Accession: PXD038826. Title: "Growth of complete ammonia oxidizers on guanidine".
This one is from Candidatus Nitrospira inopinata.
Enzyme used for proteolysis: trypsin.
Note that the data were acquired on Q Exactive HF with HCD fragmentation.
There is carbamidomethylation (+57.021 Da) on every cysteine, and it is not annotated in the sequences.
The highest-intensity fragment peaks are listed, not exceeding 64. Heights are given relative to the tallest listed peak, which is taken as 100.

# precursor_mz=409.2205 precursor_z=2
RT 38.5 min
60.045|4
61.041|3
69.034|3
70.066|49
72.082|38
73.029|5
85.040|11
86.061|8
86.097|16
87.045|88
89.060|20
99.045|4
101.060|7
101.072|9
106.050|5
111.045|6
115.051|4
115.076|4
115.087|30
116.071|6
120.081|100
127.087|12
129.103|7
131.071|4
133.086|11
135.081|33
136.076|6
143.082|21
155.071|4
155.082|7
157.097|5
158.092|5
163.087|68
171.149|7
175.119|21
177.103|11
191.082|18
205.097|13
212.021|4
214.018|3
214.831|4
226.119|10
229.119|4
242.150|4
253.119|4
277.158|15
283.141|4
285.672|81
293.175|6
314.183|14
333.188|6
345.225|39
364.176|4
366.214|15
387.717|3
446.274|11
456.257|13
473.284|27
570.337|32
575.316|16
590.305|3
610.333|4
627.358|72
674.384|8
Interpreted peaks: 175.119 -> y1 +R, 345.225 -> y3 +GI, 473.284 -> y4 +Q, 570.337 -> y5 +P, 285.672 -> y5 2+, 627.358 -> y6 +G, 314.183 -> y6 2+, 191.082 -> b1 +[Carbamyl]-F, 158.092 -> y1-NH3, 456.257 -> y4-NH3, 277.158 -> y5-NH3 2+, 610.333 -> y6-NH3, 163.087 -> a1, 127.087 -> internal-GP-CO, 155.082 -> internal-GP, 226.119 -> internal-PQ, 283.141 -> internal-GPQ, 70.066 -> immonium P, 86.097 -> immonium L/I, 101.072 -> immonium Q, 120.081 -> immonium F
Peptide matches:
1) [Carbamyl]-FGPQGIR: strong, 90%
Mods: carbamylation on the N-terminus
Formula: C36H56N12O10
Monoisotopic mass: 816.4242 Da
Intensity explained: 57%
Cleavages seen: 5 of 6
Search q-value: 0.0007
Species: Candidatus Nitrospira
Measured neutral mass: 816.426 Da